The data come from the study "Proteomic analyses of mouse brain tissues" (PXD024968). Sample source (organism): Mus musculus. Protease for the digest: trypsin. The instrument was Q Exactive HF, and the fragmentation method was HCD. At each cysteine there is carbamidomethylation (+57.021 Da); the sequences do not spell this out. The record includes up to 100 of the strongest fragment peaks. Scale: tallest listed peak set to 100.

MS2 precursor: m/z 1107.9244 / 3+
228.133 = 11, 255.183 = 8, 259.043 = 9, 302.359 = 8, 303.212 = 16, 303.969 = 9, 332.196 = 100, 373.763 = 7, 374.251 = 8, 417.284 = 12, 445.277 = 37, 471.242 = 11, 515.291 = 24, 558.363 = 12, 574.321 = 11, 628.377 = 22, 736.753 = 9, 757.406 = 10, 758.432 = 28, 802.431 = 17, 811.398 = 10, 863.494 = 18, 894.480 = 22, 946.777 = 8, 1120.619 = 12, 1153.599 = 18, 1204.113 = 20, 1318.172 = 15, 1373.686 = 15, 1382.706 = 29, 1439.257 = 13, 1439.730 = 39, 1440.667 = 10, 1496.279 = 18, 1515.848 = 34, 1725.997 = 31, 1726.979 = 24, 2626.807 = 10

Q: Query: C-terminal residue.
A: It is lysine (K).

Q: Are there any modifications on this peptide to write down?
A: Negative.

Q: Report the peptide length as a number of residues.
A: 29 residues.

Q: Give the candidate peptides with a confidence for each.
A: AFLLIEDLTGSCFEPLPQGLLLHELPDRK - 0.99

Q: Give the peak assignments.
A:
303.212  y2
515.291  y4
628.377  y5
757.406  y6
894.480  y7
1515.848  y13
758.432  y13^2
1725.997  y15
863.494  y15^2
1153.599  y20^2
1204.113  y21^2
1318.172  y23^2
1382.706  y24^2
1439.257  y25^2
332.196  b3
445.277  b4
558.363  b5
802.431  b7
1373.686  y24-H2O^2
417.284  a4
471.242  internal-LIED